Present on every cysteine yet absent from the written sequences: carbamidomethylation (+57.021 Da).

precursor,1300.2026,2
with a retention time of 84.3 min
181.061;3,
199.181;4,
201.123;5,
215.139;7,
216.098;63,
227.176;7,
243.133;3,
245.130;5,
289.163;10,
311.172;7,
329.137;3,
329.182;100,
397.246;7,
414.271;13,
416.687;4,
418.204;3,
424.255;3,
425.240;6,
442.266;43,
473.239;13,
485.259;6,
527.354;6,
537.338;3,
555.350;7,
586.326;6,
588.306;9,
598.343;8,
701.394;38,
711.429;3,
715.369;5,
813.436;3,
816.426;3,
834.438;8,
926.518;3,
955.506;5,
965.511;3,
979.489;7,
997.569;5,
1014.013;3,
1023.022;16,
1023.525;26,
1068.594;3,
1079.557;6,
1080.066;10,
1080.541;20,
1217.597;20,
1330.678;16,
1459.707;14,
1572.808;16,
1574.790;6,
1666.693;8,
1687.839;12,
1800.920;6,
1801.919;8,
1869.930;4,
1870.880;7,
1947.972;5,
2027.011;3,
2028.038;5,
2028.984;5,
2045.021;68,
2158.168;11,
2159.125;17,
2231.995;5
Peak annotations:
289.163 → y2
418.204 → y3
588.306 → y5
701.394 → y6
816.426 → y7
979.489 → y8
1080.541 → y9
1217.597 → y10
1330.678 → y11
1459.707 → y12
1572.808 → y13
1687.839 → y14
1800.920 → y15
1947.972 → y16
2045.021 → y17
1023.022 → y17++
1079.557 → y18++
216.098 → b2
329.182 → b3
442.266 → b4
555.350 → b5
2027.011 → y17-H2O
2028.038 → y17-NH3
1014.013 → y17-H2O++
311.172 → b3-H2O
424.255 → b4-H2O
425.240 → b4-NH3
537.338 → b5-H2O
414.271 → a4
527.354 → a5
199.181 → internal LI-CO
215.139 → internal IE-CO
227.176 → internal LI
243.133 → internal IE
245.130 → internal PF
473.239 → internal PFLD
586.326 → internal PFLDI
715.369 → internal PFLDIE
1023.525 → y17++ 13C
1080.066 → y18++ 13C
1801.919 → y15 13C
Top hit: SQLILPFLDIELHTYDLGIENR
Estimated confidence: 90%
PTMs: none | Matched intensity: 83% | Bond coverage: 18 of 21 | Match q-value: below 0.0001 | Order not shown by the fragments: S1-Q2, G18-I19, N21-R22

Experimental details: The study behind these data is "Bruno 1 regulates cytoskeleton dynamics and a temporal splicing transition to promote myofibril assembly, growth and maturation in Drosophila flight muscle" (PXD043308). The origin of the sample is Drosophila melanogaster. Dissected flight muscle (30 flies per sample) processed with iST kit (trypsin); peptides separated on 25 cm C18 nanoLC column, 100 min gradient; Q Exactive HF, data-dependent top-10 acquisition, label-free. The sample: material: flight muscle. enzyme=trypsin. Data were collected with HCD fragmentation on Q Exactive HF.